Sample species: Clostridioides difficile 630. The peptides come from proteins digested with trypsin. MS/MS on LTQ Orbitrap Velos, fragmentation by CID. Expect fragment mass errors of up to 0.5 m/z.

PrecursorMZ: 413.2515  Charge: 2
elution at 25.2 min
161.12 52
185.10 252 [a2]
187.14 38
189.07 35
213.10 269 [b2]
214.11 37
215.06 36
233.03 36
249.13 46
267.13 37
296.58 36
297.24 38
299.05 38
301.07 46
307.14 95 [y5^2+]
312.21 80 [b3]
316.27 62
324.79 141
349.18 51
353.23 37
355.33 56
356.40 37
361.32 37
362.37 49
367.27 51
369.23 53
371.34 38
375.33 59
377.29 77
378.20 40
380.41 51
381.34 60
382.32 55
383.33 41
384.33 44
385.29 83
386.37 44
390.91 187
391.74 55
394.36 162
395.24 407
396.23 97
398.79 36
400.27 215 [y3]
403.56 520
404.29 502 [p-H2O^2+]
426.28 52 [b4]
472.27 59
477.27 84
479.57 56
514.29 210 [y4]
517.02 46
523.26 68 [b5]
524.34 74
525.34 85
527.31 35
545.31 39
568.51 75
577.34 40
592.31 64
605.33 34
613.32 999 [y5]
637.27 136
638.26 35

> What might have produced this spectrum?
#1 LVVNPQR [95%]

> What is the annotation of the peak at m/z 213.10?
The signal at m/z 213.10 corresponds to b2, namely the first 2 residues (LV), charge 1+.

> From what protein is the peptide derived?
Phenylalanine--tRNA ligase beta subunit (pheT, Q189P6), residues 412 to 418.

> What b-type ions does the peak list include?
b2, b3, b4 and b5.